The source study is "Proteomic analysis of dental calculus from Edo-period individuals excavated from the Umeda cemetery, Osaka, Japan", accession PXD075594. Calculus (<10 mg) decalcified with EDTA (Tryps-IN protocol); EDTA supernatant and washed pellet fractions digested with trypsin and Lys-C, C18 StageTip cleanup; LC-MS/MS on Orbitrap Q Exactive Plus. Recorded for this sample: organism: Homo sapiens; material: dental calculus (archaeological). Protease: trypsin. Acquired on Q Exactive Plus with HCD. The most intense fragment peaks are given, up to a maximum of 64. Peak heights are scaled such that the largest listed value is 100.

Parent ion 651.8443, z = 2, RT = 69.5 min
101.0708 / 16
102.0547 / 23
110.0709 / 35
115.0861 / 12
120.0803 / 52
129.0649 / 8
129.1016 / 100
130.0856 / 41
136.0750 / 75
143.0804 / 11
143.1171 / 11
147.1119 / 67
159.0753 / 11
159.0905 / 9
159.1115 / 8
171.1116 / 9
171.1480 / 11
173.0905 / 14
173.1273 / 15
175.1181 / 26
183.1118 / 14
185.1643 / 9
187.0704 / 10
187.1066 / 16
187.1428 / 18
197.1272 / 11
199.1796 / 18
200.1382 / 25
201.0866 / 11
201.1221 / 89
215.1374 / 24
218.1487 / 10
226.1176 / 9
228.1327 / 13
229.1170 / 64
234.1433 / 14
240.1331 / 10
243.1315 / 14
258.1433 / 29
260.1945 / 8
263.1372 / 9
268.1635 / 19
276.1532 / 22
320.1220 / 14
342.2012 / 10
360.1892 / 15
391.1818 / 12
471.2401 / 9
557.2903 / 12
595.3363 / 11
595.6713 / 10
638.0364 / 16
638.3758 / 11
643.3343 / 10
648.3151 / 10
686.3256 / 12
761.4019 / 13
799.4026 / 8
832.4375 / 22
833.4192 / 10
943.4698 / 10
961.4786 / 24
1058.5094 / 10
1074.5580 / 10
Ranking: {"DLIEALKEDEK": "99%"}
PTMs: none; Formula: C56H95N13O22; Calculated monoisotopic mass: 1301.6715 Da; Intensity explained: 44%; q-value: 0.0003; Neutral mass: 1301.674 Da; Stretches of unproven order: D1-L2, K7-E8
Peak annotations: y1 +K = 147.1119; y2 +E = 276.1532; y3 +D = 391.1818; y5 +KE = 648.3151; y6 +L = 761.4019; y7 +A = 832.4375; y8 +E = 961.4786; y9 +I = 1074.5580; b2 +DL = 229.1170; b3 +I = 342.2012; b4 +E = 471.2401; y1-H2O = 129.1016; y1-NH3 = 130.0856; y2-H2O = 258.1433; y8-H2O = 943.4698; a2 = 201.1221; precursor-NH3 2+ = 643.3343; imm(E) = 102.0547